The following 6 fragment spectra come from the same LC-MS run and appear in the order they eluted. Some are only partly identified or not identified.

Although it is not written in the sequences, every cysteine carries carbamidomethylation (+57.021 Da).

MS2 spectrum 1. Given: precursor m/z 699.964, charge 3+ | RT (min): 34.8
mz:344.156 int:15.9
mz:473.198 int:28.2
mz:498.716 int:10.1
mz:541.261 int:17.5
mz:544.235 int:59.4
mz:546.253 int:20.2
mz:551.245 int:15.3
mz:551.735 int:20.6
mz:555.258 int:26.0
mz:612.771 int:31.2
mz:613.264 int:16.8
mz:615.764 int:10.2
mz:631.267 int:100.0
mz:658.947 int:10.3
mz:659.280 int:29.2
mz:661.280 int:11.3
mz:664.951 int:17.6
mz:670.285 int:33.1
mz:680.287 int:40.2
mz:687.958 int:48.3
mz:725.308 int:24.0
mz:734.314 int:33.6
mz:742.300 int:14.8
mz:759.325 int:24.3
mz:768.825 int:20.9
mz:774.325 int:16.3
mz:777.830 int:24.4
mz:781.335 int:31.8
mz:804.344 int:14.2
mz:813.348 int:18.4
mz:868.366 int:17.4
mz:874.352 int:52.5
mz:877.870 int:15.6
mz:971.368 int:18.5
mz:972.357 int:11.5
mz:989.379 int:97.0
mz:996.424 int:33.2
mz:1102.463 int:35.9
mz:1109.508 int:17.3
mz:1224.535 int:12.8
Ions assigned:
ion	m/z
y3	344.156
y4	473.198
y5	544.235
y6	631.267
y7	759.325
y8	874.352
y9	989.379
y10	1102.463
y10^2	551.735
y11^2	615.764
y12^2	659.280
y14^2	774.325
b5	551.245
b6	680.287
b7	781.335
b8	868.366
b9	996.424
b9^2	498.716
b10	1109.508
b10^2	555.258
b11	1224.535
b11^2	612.771
b12^2	670.285
b13^2	734.314
b14^2	777.830
b15^2	813.348
b16^2	877.870
y7-NH3	742.300
y9-H2O	971.368
y9-NH3	972.357
b10-H2O^2	546.253
b12-H2O^2	661.280
b13-H2O^2	725.308
b14-H2O^2	768.825
b15-H2O^2	804.344
Best match: GKDSYETSQLDDQSAETHS, probability 99%
Intensity explained: 90%
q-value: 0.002
Peptide ends: one end was not made by the enzyme

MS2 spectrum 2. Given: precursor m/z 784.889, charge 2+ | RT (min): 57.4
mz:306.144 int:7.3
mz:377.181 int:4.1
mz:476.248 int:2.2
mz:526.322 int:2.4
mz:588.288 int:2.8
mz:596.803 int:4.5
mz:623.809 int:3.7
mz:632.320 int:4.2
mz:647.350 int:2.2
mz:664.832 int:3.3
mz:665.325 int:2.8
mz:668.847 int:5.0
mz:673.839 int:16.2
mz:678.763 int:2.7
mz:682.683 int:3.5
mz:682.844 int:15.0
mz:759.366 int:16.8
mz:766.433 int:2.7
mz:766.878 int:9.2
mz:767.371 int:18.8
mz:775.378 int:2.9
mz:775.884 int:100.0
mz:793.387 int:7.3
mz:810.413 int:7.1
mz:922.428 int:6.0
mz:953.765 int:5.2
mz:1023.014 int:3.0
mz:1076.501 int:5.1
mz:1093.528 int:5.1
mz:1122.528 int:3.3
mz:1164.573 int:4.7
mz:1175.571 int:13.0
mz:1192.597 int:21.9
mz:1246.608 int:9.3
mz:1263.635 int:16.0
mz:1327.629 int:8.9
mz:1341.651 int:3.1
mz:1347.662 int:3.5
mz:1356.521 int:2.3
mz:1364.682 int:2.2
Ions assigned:
ion	m/z
y2	306.144
y3	377.181
y4	476.248
y7	759.366
y8	922.428
y10	1164.573
y11	1327.629
b5	647.350
b6	810.413
b9	1093.528
b10	1192.597
b10^2	596.803
b11	1263.635
b11^2	632.320
b12	1364.682
b12^2	682.844
b6-NH3	793.387
b9-NH3	1076.501
b10-NH3	1175.571
b10-NH3^2	588.288
b11-NH3	1246.608
b11-NH3^2	623.809
b12-NH3	1347.662
b12-H2O^2	673.839
p-H2O^2	775.884
Best match: QLYNKYPDAVATW, probability 99%
Intensity explained: 81%
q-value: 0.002
Peptide ends: one end was not made by the enzyme

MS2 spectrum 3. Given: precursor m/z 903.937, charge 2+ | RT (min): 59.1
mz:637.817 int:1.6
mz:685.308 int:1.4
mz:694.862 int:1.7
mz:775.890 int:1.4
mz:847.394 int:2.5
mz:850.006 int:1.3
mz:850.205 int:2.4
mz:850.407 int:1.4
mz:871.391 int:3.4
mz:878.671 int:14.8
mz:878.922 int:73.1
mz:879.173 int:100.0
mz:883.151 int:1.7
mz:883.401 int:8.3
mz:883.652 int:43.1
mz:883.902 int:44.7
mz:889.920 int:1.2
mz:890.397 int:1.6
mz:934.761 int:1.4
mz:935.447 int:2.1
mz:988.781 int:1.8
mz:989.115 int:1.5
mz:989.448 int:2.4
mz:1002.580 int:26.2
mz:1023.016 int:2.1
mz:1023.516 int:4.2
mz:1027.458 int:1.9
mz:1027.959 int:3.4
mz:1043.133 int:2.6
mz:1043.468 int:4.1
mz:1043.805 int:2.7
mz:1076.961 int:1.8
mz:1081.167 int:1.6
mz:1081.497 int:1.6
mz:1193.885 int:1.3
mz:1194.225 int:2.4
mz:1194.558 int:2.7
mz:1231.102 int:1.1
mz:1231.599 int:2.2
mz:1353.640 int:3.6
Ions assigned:
ion	m/z
b10	1081.497
Best match: SELNLAMANHDIPPDAV, probability 30%; or anything else, probability 70%

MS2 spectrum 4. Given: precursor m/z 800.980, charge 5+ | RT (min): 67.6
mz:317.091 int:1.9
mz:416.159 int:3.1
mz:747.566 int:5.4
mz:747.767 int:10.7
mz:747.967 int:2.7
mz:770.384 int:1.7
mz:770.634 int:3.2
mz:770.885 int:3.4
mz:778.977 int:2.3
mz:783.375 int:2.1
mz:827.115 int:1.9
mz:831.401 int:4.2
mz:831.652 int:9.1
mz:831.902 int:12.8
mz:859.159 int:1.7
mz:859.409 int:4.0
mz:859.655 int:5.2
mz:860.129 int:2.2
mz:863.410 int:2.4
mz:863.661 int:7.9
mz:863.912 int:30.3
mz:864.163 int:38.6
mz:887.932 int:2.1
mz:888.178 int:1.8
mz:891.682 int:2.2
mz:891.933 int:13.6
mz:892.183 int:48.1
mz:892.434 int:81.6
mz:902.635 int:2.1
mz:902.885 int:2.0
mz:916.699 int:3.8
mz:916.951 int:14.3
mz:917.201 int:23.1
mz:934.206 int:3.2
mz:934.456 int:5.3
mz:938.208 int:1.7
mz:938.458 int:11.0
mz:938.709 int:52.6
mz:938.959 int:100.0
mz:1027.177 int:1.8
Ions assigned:
ion	m/z
y7	863.410
b17^2	891.933
b3-H2O	317.091
b4-H2O	416.159
b17^2+i	892.434
Best match: SCSVIEDEGLQAAHTLAHELGHVLSMPHDDSKPCTR with an M+3 precursor, probability 55%; or anything else, probability 45%

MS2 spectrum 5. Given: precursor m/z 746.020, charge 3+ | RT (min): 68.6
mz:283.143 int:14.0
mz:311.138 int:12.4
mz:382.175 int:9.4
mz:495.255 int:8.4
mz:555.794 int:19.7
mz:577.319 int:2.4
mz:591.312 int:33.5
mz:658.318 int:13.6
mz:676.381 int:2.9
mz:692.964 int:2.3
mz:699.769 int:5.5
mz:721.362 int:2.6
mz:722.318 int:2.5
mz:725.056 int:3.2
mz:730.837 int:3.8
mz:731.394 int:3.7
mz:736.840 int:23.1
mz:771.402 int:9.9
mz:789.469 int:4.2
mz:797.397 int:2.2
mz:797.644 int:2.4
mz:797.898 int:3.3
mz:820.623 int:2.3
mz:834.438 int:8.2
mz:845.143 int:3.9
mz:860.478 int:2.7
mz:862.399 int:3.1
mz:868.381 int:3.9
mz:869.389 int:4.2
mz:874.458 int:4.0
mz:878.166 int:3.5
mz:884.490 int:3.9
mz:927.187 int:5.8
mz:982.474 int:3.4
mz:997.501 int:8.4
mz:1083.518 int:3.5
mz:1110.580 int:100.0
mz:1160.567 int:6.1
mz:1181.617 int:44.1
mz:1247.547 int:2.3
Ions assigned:
ion	m/z
b6	834.438
b7	997.501
b8	1110.580
b8^2	555.794
b9	1181.617
b9^2	591.312
b16^2	982.474
Best match: TWRVYQYLAADCTSTFPR with an M+1 precursor, probability 40%; or anything else, probability 60%

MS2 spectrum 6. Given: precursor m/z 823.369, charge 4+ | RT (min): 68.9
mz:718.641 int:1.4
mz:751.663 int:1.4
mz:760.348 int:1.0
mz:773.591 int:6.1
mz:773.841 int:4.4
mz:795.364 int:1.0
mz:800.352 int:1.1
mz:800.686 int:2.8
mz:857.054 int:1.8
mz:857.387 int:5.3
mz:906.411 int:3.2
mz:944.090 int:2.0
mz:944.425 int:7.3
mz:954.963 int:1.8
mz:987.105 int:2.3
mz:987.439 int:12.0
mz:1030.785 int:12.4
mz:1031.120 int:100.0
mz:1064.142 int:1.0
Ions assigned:
ion	m/z
y15^2	795.364
y21^3	800.352
y23^3	857.054
y25^3	944.090
y26^3	987.105
y27^3	1030.785
y21^3+i	800.686
y23^3+i	857.387
Best match: TVMENFVAFVDKCCAADD(-h2o)KEACFAVEGPK, probability 5%; or TVMENFVAFVDKCCAAD(-h2o)DKEACFAVEGPK, probability 5%; or TVMENFVAFVDKCCAADDKEACFAVE(-h2o)GPK, probability 5%; or TVMENFVAFVDKCCAADDKE(-h2o)ACFAVEGPK, probability 5%; or anything else, probability 80%
Same sequence; the site is what is uncertain.

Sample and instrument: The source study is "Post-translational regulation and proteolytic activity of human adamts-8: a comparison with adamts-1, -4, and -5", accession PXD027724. Sample organism: Homo sapiens. In vitro digests were reduced, alkylated and trypsin-digested in urea, then desalted on C18 Sep-Pak. Analysed by nano-LC C18 90-min gradient on an Orbitrap Fusion Lumos with data-dependent CID ion-trap MS/MS, label-free. Digestion: trypsin. Mass spectrometer: Orbitrap Fusion Lumos. Fragmentation method: CID.